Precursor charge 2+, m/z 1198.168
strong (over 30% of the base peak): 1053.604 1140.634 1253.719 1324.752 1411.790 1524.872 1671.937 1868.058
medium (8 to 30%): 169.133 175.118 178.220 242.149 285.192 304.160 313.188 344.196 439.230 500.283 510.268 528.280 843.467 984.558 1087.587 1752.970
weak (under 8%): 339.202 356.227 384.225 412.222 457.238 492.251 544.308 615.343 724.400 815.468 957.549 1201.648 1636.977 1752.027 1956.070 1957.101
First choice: GLAAAGSPVFLSALSPLGQQLLER
Match confidence: near certain, 99%
Molecular formula: C108H179N29O32
Explained intensity: 84%
Cleavages seen: 14 of 23
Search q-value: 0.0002
Source protein: Monocarboxylate transporter 3 (SLC16A8, O95907)
Location: 147-170
Precursor neutral mass: 2394.321 Da
Specificity: one end was not made by the enzyme
Peak identities: [(1053.604, "y9"), (1140.634, "y10"), (1411.790, "y13"), (1868.058, "y17"), (1253.719, "y11"), (1524.872, "y14"), (1324.752, "y12"), (1671.937, "y15"), (510.268, "b7-H2O"), (843.467, "y7"), (242.149, "b3"), (313.188, "b4"), (344.196, "int(PVF)"), (175.118, "y1"), (500.283, "a7"), (528.280, "b7"), (304.160, "y2"), (984.558, "b11"), (285.192, "a4"), (384.225, "b5"), (544.308, "int(PVFLS)"), (356.227, "a5"), (724.400, "b9")]

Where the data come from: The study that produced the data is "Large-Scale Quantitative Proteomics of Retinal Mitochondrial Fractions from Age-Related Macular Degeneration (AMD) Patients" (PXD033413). Sample origin: Homo sapiens. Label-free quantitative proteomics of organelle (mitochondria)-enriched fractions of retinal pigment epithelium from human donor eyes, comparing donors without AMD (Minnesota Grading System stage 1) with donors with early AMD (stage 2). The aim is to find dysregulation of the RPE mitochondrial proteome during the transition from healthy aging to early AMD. Sample details: material: retinal pigment epithelium, organelle-enriched fraction; clinical group: no AMD (Minnesota Grading System stage 1). Enzyme: trypsin. Spectra were acquired on Orbitrap Fusion Lumos.